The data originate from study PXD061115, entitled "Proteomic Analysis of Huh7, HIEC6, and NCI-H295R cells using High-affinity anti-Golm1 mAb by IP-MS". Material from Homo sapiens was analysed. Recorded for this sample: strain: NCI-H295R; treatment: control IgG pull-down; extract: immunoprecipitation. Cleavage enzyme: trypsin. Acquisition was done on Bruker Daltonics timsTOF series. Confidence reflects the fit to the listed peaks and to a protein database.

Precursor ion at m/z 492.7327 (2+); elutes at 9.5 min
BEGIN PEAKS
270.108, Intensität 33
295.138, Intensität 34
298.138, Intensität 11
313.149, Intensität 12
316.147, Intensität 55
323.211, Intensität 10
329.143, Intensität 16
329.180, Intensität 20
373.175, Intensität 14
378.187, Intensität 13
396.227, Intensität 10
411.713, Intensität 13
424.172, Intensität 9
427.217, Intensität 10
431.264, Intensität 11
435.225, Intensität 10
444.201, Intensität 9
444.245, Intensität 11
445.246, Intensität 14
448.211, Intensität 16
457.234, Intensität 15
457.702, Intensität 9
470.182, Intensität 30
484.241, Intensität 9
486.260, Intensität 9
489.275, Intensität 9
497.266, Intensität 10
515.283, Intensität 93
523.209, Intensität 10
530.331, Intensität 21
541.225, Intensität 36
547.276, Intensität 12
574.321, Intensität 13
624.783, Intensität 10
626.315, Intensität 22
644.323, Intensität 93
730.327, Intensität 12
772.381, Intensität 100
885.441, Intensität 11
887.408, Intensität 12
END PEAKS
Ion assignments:
y3 316.15
y4 444.25
y5 515.28
y6 644.32
y8 772.38
y9 887.41
y9(2+) 444.20
b3 270.11
b5 470.18
b6 541.23
y3-H2O 298.14
y4-NH3 427.22
y5-H2O 497.27
y6-H2O 626.32
y8-NH3(2+) 378.19
b6-H2O 523.21
GAEA internal 329.14
EAK internal 329.18
Peptide: [Delta:H(2)C(2)]-ADGAEAKPAE
Certainty: very likely
Modifications: an acetaldehyde adduct on the N-terminus
Calculated monoisotopic mass: 983.4560 Da
Precursor mass error: -5.2 ppm
Taxon: Homo sapiens